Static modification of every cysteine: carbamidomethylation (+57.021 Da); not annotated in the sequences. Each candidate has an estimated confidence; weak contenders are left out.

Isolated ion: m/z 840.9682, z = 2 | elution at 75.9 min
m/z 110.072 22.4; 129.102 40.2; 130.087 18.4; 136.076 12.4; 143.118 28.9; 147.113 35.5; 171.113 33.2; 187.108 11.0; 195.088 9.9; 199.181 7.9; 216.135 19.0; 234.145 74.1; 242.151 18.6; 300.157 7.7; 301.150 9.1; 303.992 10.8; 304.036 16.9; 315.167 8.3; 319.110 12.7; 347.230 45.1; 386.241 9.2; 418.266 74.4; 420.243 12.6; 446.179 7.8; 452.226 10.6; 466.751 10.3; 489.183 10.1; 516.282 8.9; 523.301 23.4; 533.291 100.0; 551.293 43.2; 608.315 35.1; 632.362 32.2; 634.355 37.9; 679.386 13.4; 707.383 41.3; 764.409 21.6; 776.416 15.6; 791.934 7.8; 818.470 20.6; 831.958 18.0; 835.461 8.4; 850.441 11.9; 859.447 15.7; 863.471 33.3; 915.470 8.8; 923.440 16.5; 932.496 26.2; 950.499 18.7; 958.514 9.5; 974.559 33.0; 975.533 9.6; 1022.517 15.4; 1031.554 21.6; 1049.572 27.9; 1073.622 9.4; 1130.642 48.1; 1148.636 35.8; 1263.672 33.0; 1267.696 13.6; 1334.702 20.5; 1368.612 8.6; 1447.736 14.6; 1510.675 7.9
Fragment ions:
m/z 147.11: y1+ +K
m/z 234.15: y2+ +S
m/z 347.23: y3+ +L
m/z 418.27: y4+ +A
m/z 533.29: y5+ +N[Deamidated]
m/z 632.36: y6+ +V
m/z 818.47: y8+ +SV
m/z 974.56: y10+ +GV
m/z 1073.62: y11+ +V
m/z 1130.64: y12+ +G
m/z 1267.70: y13+ +H
m/z 634.36: y13++
m/z 187.11: b2+ +VS
m/z 301.15: b4+ +GG
m/z 551.29: b6+ +LH
m/z 608.32: b7+ +G
m/z 707.38: b8+ +V
m/z 764.41: b9+ +G
m/z 863.47: b10+ +V
m/z 950.50: b11+ +S
m/z 1049.57: b12+ +V
m/z 1148.64: b13+ +V
m/z 1263.67: b14+ +N[Deamidated]
m/z 1334.70: b15+ +A
m/z 129.10: y1-H2O+
m/z 130.09: y1-NH3+
m/z 932.50: b11-H2O+
m/z 466.75: b11-H2O++
m/z 1031.55: b12-H2O+
m/z 516.28: b12-H2O++
m/z 216.14: a3+
m/z 523.30: a6+
m/z 679.39: a8+
m/z 831.96: precursor-H2O++
m/z 143.12: int GL-CO
m/z 171.11: int GL
m/z 195.09: int HG
m/z 300.16: int N[Deamidated]AL
m/z 315.17: int SGGL
m/z 110.07: immonium H
Candidates:
- VSGGLHGVGVSVVN[Deamidated]ALSK, probability 99%
Modified residues: deamidation on N14
Elemental formula: C73H125N21O24
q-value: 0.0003
Protein: DNA gyrase subunit B (gyrB, A0AAI8QI99)
Location: 111-128
Organism: Helicobacter cinaedi
Observed mass: 1679.922 Da
Order not shown by the fragments: V1-S2

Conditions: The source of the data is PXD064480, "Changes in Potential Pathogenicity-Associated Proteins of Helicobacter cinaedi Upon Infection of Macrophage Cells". Origin (species): Helicobacter cinaedi CCUG 18818 = ATCC BAA-847. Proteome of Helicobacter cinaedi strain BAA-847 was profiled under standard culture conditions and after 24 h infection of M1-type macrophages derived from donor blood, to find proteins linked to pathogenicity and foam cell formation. Sample conditions: strain: ATCC BAA-847. The proteins underwent trypsin digestion. Tandem mass spectra were obtained on Q Exactive HF.